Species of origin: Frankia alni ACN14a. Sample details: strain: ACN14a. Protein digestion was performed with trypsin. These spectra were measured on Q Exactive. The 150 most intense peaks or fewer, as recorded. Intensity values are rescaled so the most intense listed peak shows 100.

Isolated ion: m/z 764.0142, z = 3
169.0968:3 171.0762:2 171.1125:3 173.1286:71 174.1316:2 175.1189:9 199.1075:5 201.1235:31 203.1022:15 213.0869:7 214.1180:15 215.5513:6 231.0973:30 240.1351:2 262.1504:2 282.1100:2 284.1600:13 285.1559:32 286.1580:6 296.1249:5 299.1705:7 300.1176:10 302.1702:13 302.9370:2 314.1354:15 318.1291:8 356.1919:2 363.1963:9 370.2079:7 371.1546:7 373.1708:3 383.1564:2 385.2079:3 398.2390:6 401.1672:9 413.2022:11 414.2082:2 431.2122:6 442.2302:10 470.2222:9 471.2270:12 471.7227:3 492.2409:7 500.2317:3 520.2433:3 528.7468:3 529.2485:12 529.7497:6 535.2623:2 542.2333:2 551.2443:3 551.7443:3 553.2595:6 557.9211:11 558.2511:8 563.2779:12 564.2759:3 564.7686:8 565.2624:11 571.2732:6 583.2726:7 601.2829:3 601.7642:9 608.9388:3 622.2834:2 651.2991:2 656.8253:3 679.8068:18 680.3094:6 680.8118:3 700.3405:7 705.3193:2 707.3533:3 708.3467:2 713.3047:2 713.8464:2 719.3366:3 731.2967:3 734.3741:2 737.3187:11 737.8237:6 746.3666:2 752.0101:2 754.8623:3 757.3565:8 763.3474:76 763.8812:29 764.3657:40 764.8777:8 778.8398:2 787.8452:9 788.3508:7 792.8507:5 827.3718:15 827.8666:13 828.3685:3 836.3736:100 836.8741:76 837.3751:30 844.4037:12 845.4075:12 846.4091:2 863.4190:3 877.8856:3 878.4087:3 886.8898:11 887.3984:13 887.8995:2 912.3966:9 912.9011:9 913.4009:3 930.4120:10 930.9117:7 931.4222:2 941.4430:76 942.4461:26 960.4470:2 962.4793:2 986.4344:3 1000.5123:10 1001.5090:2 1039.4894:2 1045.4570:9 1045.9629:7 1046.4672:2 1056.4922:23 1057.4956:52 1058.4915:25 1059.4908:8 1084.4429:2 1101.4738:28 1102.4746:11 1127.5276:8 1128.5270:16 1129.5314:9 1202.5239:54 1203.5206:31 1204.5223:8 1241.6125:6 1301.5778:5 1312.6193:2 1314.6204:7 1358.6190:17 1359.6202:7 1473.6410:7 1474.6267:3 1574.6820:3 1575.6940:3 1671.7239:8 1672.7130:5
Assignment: SITESTPTDGVTC[Carbamidomethyl]PSGHAETSR
Certainty: 99%
Not ruled out: none close
Chemical formula: C91H148N28O39S; Precursor mass error: +1.2 ppm; Matched intensity: 61%; Backbone bonds with an ion: 19 of 21; Protein match: Uncharacterized protein (FRAAL0719, Q0RSR7); Protein positions: 11-32; Species: Frankia alni
Ions assigned: y1 = 175.1189, y2 = 262.1504, y3 = 363.1963, y4 = 492.2409, y5 = 563.2779, y6 = 700.3405, y7 = 757.3565, y9 = 941.4430, y9++ = 471.2270, y10 = 1101.4738, y10++ = 551.2443, y11 = 1202.5239, y11++ = 601.7642, y12 = 1301.5778, y12++ = 651.2991, y13 = 1358.6190, y13++ = 679.8068, y14 = 1473.6410, y14++ = 737.3187, y15 = 1574.6820, y15++ = 787.8452, y16 = 1671.7239, y16++ = 836.3736, y17++ = 886.8898, y18++ = 930.4120, y20++ = 1045.4570, b2 = 201.1235, b3 = 302.1702, b4 = 431.2122, y8-NH3 = 827.3718, y10-NH3 = 1084.4429, y10-H2O++ = 542.2333, y15-H2O++ = 778.8398, y17-H2O++ = 877.8856, b3-H2O = 284.1600, b4-H2O = 413.2022, b5-H2O = 500.2317, b6-H2O = 601.2829, a2 = 173.1286, TP-CO internal = 171.1125, TP internal = 199.1075, TE-CO internal = 203.1022, TE-H2O internal = 213.0869, TE internal = 231.0973, PTD-H2O internal = 296.1249, TES-H2O internal = 300.1176, PTD internal = 314.1354, TES internal = 318.1291, PTDG internal = 371.1546, TDGV internal = 373.1708, PTDGV internal = 470.2222, PTDGVT internal = 571.2732, a2 M+1 = 174.1316, b4-H2O M+1 = 414.2082, y10++ M+1 = 551.7443, y5 M+1 = 564.2759, y13++ M+1 = 680.3094, y13++ M+2 = 680.8118, y14++ M+1 = 737.8237, y15++ M+1 = 788.3508, y8-NH3 M+1 = 828.3685, y16++ M+1 = 836.8741, y16++ M+2 = 837.3751, y17++ M+1 = 887.3984, y17++ M+2 = 887.8995, y18++ M+1 = 930.9117, y9 M+1 = 942.4461, y20++ M+1 = 1045.9629, y20++ M+2 = 1046.4672, y10 M+1 = 1102.4746, y11 M+1 = 1203.5206, y11 M+2 = 1204.5223, y13 M+1 = 1359.6202, y15 M+1 = 1575.6940, y16 M+1 = 1672.7130
Likely also present: VNALAPDHTATAGMR/2 at m/z 762.88, with b2 = 214.1180, b3 = 285.1559, b4 = 398.2390, y5 = 535.2623, y7 = 707.3533, y8 = 844.4037, y10 = 1056.4922, y11 = 1127.5276